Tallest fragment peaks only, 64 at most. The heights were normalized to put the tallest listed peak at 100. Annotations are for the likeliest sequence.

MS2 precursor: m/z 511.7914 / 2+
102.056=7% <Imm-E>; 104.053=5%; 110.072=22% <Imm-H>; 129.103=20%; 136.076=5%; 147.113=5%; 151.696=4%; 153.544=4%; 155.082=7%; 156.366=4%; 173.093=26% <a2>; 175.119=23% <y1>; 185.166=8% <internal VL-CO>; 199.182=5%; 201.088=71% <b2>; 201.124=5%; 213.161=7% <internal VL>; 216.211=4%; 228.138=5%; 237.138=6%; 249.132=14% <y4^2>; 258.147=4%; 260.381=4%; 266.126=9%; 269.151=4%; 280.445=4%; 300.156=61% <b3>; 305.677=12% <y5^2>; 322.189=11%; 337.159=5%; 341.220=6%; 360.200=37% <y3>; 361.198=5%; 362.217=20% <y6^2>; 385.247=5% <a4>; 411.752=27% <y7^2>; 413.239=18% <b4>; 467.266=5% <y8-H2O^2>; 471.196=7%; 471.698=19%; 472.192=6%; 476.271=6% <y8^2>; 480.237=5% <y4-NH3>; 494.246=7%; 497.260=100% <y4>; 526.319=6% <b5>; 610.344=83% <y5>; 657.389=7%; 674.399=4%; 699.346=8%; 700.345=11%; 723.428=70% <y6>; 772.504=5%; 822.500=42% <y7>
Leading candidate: AEVLIHGQR 99%
Share of listed intensity explained: 77%; Cleavages seen: 7 of 8; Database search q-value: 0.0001; Protein: Alanine racemase (SAMN02745219_00488, A0A1M6BRM0); Position in protein: 301-309; Residues whose order the peaks leave open: G7-Q8

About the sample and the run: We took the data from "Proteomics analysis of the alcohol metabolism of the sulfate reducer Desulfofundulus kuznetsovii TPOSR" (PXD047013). Sampled organism(s): Desulfofundulus sp. TPOSR. Experimental condition: strain: TPOSR (DSM 110707); genome: GCF_011393055.1; material: cells; treatment: lactate (20 mM) as electron donor; time: mid-exponential phase. Peptides were produced with trypsin as the protease. Mass spectrometer Orbitrap Exploris 480, fragmentation HCD.